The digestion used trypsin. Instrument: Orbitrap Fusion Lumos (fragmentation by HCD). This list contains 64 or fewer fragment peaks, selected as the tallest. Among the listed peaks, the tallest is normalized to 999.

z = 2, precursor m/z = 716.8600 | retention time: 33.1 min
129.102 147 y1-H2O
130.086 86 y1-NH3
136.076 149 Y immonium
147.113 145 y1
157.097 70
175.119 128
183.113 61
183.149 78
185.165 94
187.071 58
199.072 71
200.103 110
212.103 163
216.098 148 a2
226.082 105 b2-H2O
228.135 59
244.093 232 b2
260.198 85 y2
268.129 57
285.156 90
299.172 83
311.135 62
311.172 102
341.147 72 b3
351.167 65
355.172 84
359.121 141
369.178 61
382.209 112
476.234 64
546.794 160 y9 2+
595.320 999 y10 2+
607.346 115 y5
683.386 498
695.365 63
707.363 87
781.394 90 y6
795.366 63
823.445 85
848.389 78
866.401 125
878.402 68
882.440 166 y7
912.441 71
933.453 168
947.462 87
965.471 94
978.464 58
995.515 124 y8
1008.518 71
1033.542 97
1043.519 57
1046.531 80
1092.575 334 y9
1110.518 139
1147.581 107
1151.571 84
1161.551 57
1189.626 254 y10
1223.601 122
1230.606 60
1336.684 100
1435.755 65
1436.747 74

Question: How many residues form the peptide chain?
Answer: It contains 12 residues.

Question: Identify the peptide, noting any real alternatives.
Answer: NEPPLTC[Propionamide]PYSLK, 0.90